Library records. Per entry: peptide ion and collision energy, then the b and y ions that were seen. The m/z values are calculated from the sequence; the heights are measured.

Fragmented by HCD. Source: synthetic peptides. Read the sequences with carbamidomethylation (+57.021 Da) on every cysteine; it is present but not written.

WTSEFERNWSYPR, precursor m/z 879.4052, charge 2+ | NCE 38
  ion 175.1190: 76 y1
  ion 272.1717: 100 y2
  ion 288.1343: 25 b2
  ion 435.2350: 48 y3
  ion 522.2671: 41 y4
  ion 627.8044: 45 y9^2+
  ion 708.3464: 41 y5
  ion 822.3893: 30 y6
  ion 1583.6914: 26 b12

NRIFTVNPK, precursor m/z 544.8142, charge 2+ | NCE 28
  ion 147.1128: 7 y1
  ion 244.1656: 78 y2
  ion 271.1513: 4 b2
  ion 316.6794: 1 b5^2+
  ion 358.2085: 13 y3
  ion 366.2136: 1 b6^2+
  ion 384.2354: 2 b3
  ion 423.2350: 3 b7^2+
  ion 457.2769: 2 y4
  ion 471.7614: 1 b8^2+
  ion 531.3038: 7 b4
  ion 558.3246: 3 y5
  ion 632.3515: 10 b5
  ion 705.3930: 5 y6
  ion 731.4199: 30 b6
  ion 818.4771: 8 y7
  ion 845.4628: 100 b7

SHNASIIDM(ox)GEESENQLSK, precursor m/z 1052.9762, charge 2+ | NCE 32
  ion 147.1128: 6 y1
  ion 225.0982: 100 b2
  ion 234.1448: 21 y2
  ion 339.1411: 47 b3
  ion 347.2289: 16 y3
  ion 410.1783: 39 b4
  ion 475.2875: 6 y4
  ion 497.2103: 34 b5
  ion 589.3304: 18 y5
  ion 610.2944: 29 b6
  ion 723.3784: 33 b7
  ion 805.4050: 20 y7
  ion 838.4053: 19 b8
  ion 934.4476: 11 y8
  ion 1009.4602: 8 y18^2+
  ion 1120.5117: 24 y10
  ion 1267.5471: 11 y11
  ion 1300.5474: 9 b12
  ion 1382.5740: 20 y12
  ion 1495.6581: 18 y13
  ion 1630.6649: 6 b15
  ion 1695.7742: 7 y15
  ion 1766.8113: 7 y16

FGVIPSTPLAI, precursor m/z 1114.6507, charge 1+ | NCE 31
  ion 132.1019: 1 y1
  ion 203.1390: 4 y2
  ion 205.0972: 12 b2
  ion 304.1656: 67 b3
  ion 316.2231: 3 y3
  ion 413.2758: 100 y4
  ion 417.2496: 17 b4
  ion 514.3235: 24 y5
  ion 601.3344: 2 b6
  ion 698.4083: 97 y7
  ion 702.3821: 19 b7
  ion 799.4349: 2 b8
  ion 811.4924: 13 y8
  ion 912.5189: 3 b9
  ion 983.5560: 3 b10

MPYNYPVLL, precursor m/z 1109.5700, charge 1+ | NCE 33
  ion 229.1005: 13 b2
  ion 245.1860: 27 y2
  ion 344.2544: 3 y3
  ion 392.1638: 40 b3
  ion 441.3072: 42 y4
  ion 506.2068: 100 b4
  ion 604.3705: 14 y5
  ion 669.2701: 61 b5
  ion 766.3229: 10 b6
  ion 865.3913: 9 b7
  ion 978.4753: 5 b8

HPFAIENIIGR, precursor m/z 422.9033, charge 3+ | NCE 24
  ion 173.1159: 3 y3^2+
  ion 175.1190: 8 y1
  ion 227.1159: 1 b4^2+
  ion 229.6579: 2 y4^2+
  ion 232.1404: 47 y2
  ion 235.1190: 15 b2
  ion 283.6579: 1 b5^2+
  ion 286.6794: 1 y5^2+
  ion 345.2245: 100 y3
  ion 348.1792: 5 b6^2+
  ion 382.1874: 3 b3
  ion 405.2007: 1 b7^2+
  ion 453.2245: 37 b4
  ion 458.3085: 18 y4
  ion 565.3218: 1 y10^2+
  ion 566.3085: 37 b5
  ion 572.3515: 31 y5
  ion 695.3511: 17 b6
  ion 701.3940: 7 y6
  ion 809.3940: 37 b7
  ion 922.4781: 3 b8

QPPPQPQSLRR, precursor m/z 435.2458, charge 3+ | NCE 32
  ion 175.1190: 16 y1
  ion 226.1186: 10 b2
  ion 266.1717: 1 y4^2+
  ion 323.1714: 6 b3
  ion 330.2010: 1 y5^2+
  ion 378.7274: 19 y6^2+
  ion 420.2242: 1 b4
  ion 442.7567: 6 y7^2+
  ion 444.3041: 1 y3
  ion 491.2831: 61 y8^2+
  ion 539.8094: 100 y9^2+
  ion 548.2827: 1 b5
  ion 565.3093: 1 b10^2+
  ion 588.3358: 1 y10^2+
  ion 756.4475: 9 y6
  ion 884.5061: 1 y7
  ion 981.5588: 1 y8

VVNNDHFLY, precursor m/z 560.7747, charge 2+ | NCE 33
  ion 182.0812: 45 y1
  ion 199.1441: 61 b2
  ion 295.1652: 9 y2
  ion 313.1870: 5 b3
  ion 340.1616: 6 b6^2+
  ion 413.6957: 5 b7^2+
  ion 579.2925: 16 y4
  ion 679.3158: 23 b6
  ion 694.3195: 6 y5
  ion 808.3624: 10 y6
  ion 826.3842: 24 b7
  ion 922.4053: 100 y7
  ion 939.4683: 11 b8
  ion 1021.4738: 32 y8

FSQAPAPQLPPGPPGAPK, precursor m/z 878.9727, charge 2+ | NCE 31
  ion 235.1077: 1 b2
  ion 244.1656: 12 y2
  ion 363.1663: 13 b3
  ion 372.2242: 1 y4
  ion 409.2320: 1 y9^2+
  ion 434.2034: 16 b4
  ion 469.2769: 3 y5
  ion 531.2562: 2 b5
  ion 566.3297: 11 y6
  ion 578.3297: 14 y12^2+
  ion 602.2933: 5 b6
  ion 613.8482: 1 y13^2+
  ion 623.3511: 12 y7
  ion 662.3746: 5 y14^2+
  ion 697.8932: 3 y15^2+
  ion 720.4039: 12 y8
  ion 817.4567: 100 y9
  ion 930.5407: 12 y10
  ion 940.4887: 5 b9
  ion 1058.5994: 1 y11
  ion 1155.6521: 25 y12
  ion 1226.6892: 3 y13
  ion 1323.7419: 19 y14
  ion 1394.7791: 1 y15

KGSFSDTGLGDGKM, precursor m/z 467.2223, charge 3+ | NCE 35
  ion 150.0583: 40 y1
  ion 186.1237: 69 b2
  ion 225.6045: 3 y4^2+
  ion 273.1557: 6 b3
  ion 278.1533: 13 y2
  ion 335.1747: 50 y3
  ion 339.1680: 8 y7^2+
  ion 420.2242: 12 b4
  ion 450.2017: 17 y4
  ion 507.2231: 100 y5
  ion 620.3073: 15 y6
  ion 622.2831: 41 b6
  ion 677.3287: 18 y7
  ion 723.3308: 6 b7
  ion 780.3522: 72 b8

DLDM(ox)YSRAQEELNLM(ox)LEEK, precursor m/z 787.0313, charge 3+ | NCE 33
  ion 147.1128: 55 y1
  ion 229.1183: 100 b2
  ion 276.1554: 54 y2
  ion 344.1452: 77 b3
  ion 405.1980: 37 y3
  ion 491.1806: 27 b4
  ion 518.2820: 71 y4
  ion 613.2614: 31 b10^2+
  ion 665.3174: 74 y5
  ion 677.7827: 9 b11^2+
  ion 778.4015: 73 y6
  ion 853.4249: 32 y14^2+
  ion 892.4445: 94 y7
  ion 897.3771: 9 b7
  ion 934.9565: 60 y15^2+
  ion 968.4142: 27 b8
  ion 1005.5285: 55 y8
  ion 1008.4742: 25 y16^2+
  ion 1065.9878: 30 y17^2+
  ion 1096.4728: 13 b9
  ion 1134.5710: 26 y9
  ion 1225.5154: 12 b10
  ion 1263.6136: 15 y10
  ion 1354.5580: 14 b11

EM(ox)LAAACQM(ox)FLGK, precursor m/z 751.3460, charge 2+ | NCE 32
  ion 147.1128: 60 y1
  ion 204.1343: 63 y2
  ion 277.0853: 100 b2
  ion 317.2183: 31 y3
  ion 390.1693: 48 b3
  ion 461.2065: 11 b4
  ion 464.2867: 33 y4
  ion 611.3221: 21 y5
  ion 899.4114: 49 y7
  ion 970.4485: 88 y8
  ion 1041.4856: 97 y9
  ion 1112.5227: 61 y10
  ion 1225.6068: 27 y11

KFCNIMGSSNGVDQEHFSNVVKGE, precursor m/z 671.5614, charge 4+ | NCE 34
  ion 148.0604: 57 y1
  ion 205.0819: 9 y2
  ion 276.1707: 4 b2
  ion 333.1768: 93 y3
  ion 432.2453: 22 y4
  ion 436.2013: 8 b3
  ion 508.7616: 4 y9^2+
  ion 531.3137: 5 y5
  ion 550.2442: 41 b4
  ion 573.2829: 4 y10^2+
  ion 598.7630: 6 b11^2+
  ion 645.3566: 4 y6
  ion 663.3283: 100 b5
  ion 694.8257: 35 y12^2+
  ion 732.3887: 11 y7
  ion 744.3599: 10 y13^2+
  ion 772.8706: 16 y14^2+
  ion 794.3688: 17 b6
  ion 829.8921: 9 y15^2+
  ion 851.3903: 14 b7
  ion 852.3812: 40 y23^3+
  ion 873.4081: 5 y16^2+
  ion 879.4570: 9 y8
  ion 938.4222: 6 b8
  ion 945.4348: 11 y18^2+
  ion 1016.5160: 8 y9